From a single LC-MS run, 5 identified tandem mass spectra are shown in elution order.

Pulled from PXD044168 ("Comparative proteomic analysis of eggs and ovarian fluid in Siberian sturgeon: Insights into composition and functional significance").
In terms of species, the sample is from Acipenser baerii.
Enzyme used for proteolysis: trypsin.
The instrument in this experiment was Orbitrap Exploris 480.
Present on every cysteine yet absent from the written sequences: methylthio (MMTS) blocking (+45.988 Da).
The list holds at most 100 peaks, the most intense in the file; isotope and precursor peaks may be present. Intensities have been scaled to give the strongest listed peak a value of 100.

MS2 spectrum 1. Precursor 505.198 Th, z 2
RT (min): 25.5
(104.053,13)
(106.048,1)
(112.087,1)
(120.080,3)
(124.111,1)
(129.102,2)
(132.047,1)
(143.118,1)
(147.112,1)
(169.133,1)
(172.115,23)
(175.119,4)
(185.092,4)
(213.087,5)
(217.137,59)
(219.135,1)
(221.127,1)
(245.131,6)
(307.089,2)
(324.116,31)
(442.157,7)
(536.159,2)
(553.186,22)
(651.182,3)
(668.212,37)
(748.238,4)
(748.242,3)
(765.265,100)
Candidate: MLPDNDCR
Match confidence: near certain, 99%
Ion assignments: 104.053 immonium M; 112.087 immonium R-NH3; 175.119 y1; 185.092 internal PD-CO; 213.087 internal PD; 217.137 a2; 245.131 b2; 307.089 y2-NH3; 324.116 y2; 442.157 internal PDND; 536.159 y4-NH3; 553.186 y4; 651.182 y5-NH3; 668.212 y5; 748.238 y6-NH3; 765.265 y6

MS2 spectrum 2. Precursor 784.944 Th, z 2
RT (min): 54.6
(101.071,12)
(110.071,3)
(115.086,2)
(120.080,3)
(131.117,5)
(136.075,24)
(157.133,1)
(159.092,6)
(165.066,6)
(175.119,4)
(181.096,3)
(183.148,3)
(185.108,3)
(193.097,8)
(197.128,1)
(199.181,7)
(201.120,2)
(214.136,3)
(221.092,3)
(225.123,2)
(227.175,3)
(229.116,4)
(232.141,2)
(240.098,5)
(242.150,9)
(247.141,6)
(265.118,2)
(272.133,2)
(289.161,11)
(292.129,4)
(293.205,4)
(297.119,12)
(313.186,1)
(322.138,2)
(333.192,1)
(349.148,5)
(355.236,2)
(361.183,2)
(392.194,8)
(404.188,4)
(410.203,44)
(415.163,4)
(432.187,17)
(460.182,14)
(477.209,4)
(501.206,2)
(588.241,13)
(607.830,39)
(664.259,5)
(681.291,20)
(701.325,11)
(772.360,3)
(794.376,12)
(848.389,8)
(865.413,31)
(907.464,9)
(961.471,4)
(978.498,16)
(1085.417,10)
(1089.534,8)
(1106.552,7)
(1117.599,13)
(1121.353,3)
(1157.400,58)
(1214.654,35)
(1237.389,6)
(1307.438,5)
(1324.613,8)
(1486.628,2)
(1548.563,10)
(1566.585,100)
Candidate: LIQPPIQVYGVEGR
Match confidence: near certain, 99%
Ion assignments: 101.071 immonium Q; 136.075 immonium Y; 175.119 y1; 199.181 a2; 227.175 b2; 232.141 y2; 355.236 b3; 361.183 y3; 607.830 y11²⁺; 907.464 y8; 1117.599 y10; 1214.654 y11

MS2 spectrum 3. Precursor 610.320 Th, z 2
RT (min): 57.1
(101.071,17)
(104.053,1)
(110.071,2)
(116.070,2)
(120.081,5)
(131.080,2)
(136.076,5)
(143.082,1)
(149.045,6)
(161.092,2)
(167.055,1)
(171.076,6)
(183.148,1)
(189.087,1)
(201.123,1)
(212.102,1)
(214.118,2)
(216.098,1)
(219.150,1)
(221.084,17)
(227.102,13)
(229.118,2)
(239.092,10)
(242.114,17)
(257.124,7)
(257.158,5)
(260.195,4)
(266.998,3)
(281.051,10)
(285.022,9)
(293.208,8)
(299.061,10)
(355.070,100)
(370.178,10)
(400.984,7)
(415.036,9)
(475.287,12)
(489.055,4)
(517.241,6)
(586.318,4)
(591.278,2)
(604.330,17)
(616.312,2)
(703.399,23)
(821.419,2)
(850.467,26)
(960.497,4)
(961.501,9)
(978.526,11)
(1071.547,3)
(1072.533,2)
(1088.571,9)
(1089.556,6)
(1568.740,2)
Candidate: (+42.01)-AQQFVESQIK
Match confidence: near certain, 99%
Ion assignments: 101.071 immonium Q; 120.081 immonium F; 214.118 a2; 242.114 b2; 260.195 y2; 475.287 y4; 517.241 b4; 586.318 y5-H2O; 604.330 y5; 616.312 b5; 703.399 y6; 850.467 y7; 961.501 y8-NH3; 978.526 y8; 1088.571 y9-H2O; 1089.556 y9-NH3

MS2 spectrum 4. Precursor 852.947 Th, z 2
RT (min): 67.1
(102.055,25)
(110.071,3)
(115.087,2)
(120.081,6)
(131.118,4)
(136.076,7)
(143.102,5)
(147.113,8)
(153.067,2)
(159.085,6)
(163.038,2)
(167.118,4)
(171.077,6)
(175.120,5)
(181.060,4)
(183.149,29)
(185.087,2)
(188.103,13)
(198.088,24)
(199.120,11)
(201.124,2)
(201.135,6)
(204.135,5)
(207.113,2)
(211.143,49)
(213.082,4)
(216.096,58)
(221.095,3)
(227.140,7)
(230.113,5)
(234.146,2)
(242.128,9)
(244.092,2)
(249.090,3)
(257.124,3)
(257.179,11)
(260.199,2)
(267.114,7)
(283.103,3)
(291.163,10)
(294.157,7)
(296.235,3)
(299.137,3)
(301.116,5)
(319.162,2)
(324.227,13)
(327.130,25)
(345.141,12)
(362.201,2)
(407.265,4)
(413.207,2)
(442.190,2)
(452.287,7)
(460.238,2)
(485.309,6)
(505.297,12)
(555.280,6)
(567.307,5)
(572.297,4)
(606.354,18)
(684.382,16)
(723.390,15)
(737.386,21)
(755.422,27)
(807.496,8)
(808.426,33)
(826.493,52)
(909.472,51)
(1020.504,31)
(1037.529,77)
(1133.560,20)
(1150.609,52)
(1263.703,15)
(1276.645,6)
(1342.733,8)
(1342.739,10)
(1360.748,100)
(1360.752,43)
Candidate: NTEPLIQTAMTTLGSK
Match confidence: near certain, 99%
Ion assignments: 102.055 immonium E; 147.113 y1; 183.149 internal PL-CO; 188.103 a2; 198.088 b2-H2O; 211.143 internal PL; 216.096 b2; 230.113 internal QT; 234.146 y2; 291.163 y3; 324.227 internal PLI; 327.130 b3-H2O; 345.141 b3; 442.190 b4; 452.287 internal PLIQ; 505.297 y5; 555.280 b5; 567.307 y11-NH3²⁺; 606.354 y6; 737.386 y7; 808.426 y8; 909.472 y9; 1020.504 y10-NH3; 1037.529 y10; 1150.609 y11; 1263.703 y12; 1342.739 y13-H2O; 1360.752 y13

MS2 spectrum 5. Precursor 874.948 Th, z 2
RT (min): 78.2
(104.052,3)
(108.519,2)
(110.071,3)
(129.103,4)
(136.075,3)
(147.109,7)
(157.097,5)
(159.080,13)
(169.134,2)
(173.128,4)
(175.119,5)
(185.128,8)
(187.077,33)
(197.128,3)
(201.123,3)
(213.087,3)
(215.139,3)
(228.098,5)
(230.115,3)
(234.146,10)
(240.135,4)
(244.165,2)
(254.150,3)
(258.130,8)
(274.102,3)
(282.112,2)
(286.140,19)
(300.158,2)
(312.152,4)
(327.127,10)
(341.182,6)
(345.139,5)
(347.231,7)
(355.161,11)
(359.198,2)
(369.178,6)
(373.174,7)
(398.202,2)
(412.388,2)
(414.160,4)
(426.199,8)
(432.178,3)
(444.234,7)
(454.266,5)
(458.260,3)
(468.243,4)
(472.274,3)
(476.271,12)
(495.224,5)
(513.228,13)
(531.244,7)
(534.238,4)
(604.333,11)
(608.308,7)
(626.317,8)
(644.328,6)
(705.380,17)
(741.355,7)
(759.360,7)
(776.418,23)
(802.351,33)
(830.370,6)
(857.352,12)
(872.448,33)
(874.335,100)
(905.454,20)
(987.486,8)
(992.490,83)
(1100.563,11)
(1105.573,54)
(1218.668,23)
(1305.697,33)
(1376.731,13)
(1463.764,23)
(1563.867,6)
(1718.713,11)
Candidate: DAVSASLLSEATQELSK
Match confidence: near certain, 99%
Ion assignments: 129.103 y1-H2O; 173.128 internal SL-CO; 201.123 internal SL; 230.115 internal TQ; 234.146 y2; 286.140 b3; 347.231 y3; 355.161 b4-H2O; 373.174 b4; 426.199 b5-H2O; 444.234 y8-H2O²⁺; 458.260 y4-H2O; 476.271 y4; 513.228 b6-H2O; 531.244 b6; 604.333 y5; 626.317 b7-H2O; 644.328 b7; 705.380 y6; 776.418 y7; 905.454 y8; 992.490 y9; 1105.573 y10; 1218.668 y11; 1305.697 y12; 1376.731 y13; 1463.764 y14